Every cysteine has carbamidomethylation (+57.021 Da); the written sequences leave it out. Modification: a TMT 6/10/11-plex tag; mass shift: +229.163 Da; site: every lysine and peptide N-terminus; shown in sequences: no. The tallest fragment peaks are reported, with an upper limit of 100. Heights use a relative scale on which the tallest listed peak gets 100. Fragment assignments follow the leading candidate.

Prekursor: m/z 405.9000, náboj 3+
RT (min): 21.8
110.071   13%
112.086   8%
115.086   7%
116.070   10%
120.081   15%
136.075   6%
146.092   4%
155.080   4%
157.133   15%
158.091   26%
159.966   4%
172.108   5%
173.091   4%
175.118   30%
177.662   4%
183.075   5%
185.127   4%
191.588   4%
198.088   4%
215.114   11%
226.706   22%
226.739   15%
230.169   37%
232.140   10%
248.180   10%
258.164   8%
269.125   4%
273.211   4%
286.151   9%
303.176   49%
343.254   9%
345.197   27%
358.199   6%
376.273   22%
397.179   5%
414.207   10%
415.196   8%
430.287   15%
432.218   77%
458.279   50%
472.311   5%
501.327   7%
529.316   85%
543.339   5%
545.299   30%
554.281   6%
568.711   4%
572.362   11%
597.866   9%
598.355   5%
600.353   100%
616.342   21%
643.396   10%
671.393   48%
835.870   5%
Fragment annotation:
Imm-R-NH3 112.086
internal LA-CO 157.133
y1-NH3 158.091
y1 175.118
internal LA 185.127
y2-NH3 215.114
tag ion 230.169
y2 232.140
y3-NH3 286.151
y3 303.176
b1 345.197
y4-H2O 414.207
y4-NH3 415.196
a2 430.287
y4 432.218
b2 458.279
a3 501.327
b3 529.316
y5 545.299
a4 572.362
b4 600.353
y6 616.342
a5 643.396
b5 671.393
Interpretation: DLAAAIEAGR [99%]
Modified residues: only the fixed ones
Formula: C49[13C]4H91N14[15N]O17
Calculated monoisotopic mass: 1214.6822 Da
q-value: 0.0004
Stretches of unproven order: none

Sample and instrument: The sample originates from Arabidopsis thaliana. The sample: material: whole seedlings. The digestion used trypsin. The peptide ions were fragmented by HCD; the mass spectrometer was Q Exactive.